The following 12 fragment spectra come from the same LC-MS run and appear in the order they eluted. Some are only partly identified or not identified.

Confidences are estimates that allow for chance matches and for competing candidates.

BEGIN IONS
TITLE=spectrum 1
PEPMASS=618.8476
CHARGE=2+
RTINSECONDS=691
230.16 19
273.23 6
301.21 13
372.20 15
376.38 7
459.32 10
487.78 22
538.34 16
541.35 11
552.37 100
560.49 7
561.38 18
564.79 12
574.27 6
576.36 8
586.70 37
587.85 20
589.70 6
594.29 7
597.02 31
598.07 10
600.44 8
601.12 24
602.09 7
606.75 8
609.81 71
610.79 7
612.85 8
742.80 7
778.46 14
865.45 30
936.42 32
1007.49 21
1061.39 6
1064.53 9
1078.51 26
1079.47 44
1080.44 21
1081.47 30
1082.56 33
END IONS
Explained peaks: no ion series assigned
Putative peptide: none found

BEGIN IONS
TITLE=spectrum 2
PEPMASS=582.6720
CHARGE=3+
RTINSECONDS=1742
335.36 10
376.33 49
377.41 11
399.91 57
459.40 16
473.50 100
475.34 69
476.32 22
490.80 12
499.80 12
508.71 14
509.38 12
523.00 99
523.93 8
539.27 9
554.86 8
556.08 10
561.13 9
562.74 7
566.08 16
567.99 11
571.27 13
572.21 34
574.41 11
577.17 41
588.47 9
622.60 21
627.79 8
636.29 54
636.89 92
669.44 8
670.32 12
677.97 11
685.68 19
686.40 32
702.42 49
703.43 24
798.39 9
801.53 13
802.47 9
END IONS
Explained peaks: 335.36 b4^2 | 376.33 y1 | 377.41 y1 isotope | 399.91 b5^2 | 473.50 b6^2 | 475.34 y2 | 476.32 y2 isotope | 523.00 b7^2 | 539.27 y7^2 | 588.47 y3 | 636.29 b9^2 | 669.44 b4 | 702.42 y4 | 703.43 y4 isotope | 798.39 b5 | 801.53 y5 | 802.47 y5 isotope
Putative peptide: [TMT6plex]-SNTHEFVNLVK[TMT6plex]
Probability correct: 0.90
PTMs: a TMT 6/10/11-plex tag on the N-terminus and a TMT 6/10/11-plex tag on K11; Monoisotopic mass: 1744.9878 Da; Matched intensity: 58%; Bonds covered: 7 of 10; Protein's organism: Mus musculus

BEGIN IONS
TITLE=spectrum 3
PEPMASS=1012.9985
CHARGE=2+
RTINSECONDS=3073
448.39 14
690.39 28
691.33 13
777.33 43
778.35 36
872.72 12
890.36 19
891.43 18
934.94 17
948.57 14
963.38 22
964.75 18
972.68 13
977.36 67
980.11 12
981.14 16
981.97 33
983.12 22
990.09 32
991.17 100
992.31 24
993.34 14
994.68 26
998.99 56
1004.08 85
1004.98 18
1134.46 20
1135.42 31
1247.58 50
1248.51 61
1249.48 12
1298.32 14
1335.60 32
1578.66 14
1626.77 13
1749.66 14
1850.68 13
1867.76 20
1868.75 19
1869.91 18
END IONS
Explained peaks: no ion series assigned
Putative peptide: no peptide assigned

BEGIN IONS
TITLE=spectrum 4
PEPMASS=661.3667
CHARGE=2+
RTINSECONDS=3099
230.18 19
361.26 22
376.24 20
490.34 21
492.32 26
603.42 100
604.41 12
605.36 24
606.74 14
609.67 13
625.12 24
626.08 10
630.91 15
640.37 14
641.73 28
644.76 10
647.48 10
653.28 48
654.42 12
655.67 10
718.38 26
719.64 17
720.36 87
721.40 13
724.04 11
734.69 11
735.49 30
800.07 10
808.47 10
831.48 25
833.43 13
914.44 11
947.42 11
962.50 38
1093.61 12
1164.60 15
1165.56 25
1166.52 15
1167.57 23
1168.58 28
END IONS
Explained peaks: 376.24 y1 | 490.34 b2 | 604.41 y3 or b3 | 653.28 prec-NH3^2 | 718.38 b4 or y4 | 831.48 b5
Putative peptide: [TMT6plex]-EMNNLDK[TMT6plex]
Probability correct: 0.70

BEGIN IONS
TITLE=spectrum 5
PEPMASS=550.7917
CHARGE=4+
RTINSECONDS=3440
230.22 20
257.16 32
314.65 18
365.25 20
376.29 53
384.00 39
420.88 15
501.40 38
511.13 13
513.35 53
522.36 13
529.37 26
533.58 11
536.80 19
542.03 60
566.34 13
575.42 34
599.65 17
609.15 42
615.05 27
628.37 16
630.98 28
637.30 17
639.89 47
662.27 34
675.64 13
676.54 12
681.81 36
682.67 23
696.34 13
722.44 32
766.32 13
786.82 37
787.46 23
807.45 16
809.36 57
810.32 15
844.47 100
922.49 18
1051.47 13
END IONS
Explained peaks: no ion series assigned
Putative peptide: no confident match

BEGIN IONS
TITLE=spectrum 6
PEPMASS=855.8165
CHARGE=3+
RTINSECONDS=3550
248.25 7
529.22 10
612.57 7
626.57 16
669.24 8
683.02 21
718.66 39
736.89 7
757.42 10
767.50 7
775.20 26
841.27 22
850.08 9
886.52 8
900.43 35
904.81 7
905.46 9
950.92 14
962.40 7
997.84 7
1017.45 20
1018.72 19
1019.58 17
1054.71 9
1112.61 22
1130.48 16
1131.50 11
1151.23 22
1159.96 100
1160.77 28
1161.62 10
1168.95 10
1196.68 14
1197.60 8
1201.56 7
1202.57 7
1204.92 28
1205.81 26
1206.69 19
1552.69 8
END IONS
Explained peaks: no ion series assigned
Putative peptide: unassigned

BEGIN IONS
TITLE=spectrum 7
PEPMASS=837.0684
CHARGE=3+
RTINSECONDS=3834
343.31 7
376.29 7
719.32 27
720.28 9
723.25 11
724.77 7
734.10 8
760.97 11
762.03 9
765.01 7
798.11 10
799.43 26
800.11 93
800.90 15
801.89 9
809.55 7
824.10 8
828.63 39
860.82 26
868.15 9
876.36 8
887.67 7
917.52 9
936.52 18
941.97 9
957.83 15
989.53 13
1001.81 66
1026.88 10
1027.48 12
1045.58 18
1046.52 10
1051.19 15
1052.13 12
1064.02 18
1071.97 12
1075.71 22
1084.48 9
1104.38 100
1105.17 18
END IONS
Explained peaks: no ion series assigned
Putative peptide: no peptide assigned

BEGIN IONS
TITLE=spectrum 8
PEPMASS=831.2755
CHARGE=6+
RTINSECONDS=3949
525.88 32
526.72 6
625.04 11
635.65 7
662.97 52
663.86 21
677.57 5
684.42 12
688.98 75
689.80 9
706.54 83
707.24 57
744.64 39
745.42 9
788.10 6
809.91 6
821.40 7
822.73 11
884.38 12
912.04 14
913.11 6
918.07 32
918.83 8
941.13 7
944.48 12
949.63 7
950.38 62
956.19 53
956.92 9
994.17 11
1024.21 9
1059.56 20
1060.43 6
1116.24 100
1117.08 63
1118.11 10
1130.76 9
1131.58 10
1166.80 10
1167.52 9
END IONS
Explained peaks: no ion series assigned
Putative peptide: unassigned

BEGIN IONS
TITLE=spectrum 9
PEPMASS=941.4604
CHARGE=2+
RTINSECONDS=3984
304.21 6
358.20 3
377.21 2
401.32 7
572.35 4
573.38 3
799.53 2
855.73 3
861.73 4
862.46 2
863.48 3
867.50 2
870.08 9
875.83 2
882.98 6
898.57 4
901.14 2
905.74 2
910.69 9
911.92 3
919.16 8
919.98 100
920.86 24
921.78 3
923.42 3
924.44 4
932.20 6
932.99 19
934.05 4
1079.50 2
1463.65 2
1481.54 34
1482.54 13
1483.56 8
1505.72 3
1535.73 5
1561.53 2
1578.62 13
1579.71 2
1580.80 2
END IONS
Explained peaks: no ion series assigned
Putative peptide: none found

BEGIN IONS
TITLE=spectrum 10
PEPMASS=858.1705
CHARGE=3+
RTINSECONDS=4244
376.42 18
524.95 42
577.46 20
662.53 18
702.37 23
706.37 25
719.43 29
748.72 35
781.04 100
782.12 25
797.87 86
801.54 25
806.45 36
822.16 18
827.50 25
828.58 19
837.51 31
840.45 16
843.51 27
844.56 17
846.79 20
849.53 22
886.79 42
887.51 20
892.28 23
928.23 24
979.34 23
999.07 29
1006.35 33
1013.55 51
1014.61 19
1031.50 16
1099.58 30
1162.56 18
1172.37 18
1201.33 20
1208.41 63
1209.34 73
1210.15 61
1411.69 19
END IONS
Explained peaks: 376.42 y1 | 524.95 y4^2 | 702.37 b2 | 748.72 y8^2 | 806.45 y9^2 | 849.53 b3 | 1006.35 b11^2 | 1099.58 b12^2
Putative peptide: [TMT6plex]-K[TMT6plex]DFINFVSDK[TMT6plex]EWK[TMT6plex]
Probability correct: 0.35
Alternative assignments: [TMT6plex]-NQGSLRLVLNSRLWAQMK[TMT6plex], probability 0.10
More than one sequence is compatible with the scan.

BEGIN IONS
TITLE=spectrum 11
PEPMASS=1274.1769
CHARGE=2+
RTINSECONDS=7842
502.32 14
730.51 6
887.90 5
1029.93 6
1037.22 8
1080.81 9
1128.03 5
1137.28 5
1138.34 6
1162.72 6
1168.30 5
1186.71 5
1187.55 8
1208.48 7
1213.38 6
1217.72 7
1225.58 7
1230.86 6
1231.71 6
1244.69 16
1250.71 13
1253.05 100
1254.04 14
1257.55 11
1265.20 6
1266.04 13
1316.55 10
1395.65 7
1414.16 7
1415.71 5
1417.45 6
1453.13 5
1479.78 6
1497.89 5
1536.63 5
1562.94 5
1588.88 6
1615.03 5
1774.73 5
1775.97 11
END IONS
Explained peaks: no ion series assigned
Putative peptide: no confident match

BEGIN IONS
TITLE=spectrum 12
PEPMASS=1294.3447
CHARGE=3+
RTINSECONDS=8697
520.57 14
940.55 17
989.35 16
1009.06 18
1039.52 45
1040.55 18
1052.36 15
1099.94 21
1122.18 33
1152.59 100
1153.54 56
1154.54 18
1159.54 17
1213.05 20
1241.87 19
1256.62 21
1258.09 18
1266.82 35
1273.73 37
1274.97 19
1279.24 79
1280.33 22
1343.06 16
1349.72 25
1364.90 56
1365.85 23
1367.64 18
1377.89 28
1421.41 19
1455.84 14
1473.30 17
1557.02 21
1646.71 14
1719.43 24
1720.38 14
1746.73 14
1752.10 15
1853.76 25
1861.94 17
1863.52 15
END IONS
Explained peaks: no ion series assigned
Putative peptide: no peptide assigned

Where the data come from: This sample is of Mus musculus origin. Tissue homogenized with TCEP and iodoacetamide or NEM alkylation, LysC/trypsin digestion, C18 SPE; nanoLC C18 180 min gradient, data-dependent MS/MS on Orbitrap (Fusion/Velos), some experiments with TMT SPS-MS3 quantitation. The digestion used trypsin. Mass spectrometer LTQ Orbitrap Velos, fragmentation CID. Fragments were measured at unit resolution, so match them within 0.5 m/z.